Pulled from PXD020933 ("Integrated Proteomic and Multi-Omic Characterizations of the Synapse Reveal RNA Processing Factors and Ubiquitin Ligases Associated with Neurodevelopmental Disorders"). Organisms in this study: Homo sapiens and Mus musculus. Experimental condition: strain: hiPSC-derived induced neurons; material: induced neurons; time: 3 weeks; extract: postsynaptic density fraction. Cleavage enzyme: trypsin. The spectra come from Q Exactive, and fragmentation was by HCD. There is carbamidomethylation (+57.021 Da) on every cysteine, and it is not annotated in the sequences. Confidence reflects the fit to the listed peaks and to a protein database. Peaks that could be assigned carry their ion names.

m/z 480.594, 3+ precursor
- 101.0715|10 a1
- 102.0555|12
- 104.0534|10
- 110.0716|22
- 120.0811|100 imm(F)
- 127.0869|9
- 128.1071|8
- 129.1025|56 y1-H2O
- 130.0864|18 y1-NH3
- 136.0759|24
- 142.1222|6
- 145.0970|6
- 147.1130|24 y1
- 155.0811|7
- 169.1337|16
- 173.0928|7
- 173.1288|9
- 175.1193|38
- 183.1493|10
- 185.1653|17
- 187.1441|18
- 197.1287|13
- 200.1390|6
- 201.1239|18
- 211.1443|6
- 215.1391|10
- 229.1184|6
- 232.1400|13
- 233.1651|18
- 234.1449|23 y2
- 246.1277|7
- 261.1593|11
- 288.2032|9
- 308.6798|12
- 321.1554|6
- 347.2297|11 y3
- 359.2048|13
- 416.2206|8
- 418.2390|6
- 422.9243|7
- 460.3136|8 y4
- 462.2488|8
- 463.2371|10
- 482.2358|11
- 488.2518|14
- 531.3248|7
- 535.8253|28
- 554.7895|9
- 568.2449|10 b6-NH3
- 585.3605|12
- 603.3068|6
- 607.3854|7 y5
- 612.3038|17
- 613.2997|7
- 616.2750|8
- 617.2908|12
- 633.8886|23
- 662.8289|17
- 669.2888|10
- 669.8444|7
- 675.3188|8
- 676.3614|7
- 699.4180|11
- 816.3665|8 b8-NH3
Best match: QGARGDTFFIISK
Estimated confidence: good
Mods: none
Formula: C65H102N18O19
Bond coverage: 5 of 12
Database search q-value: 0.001
Measured neutral mass: 1438.760 Da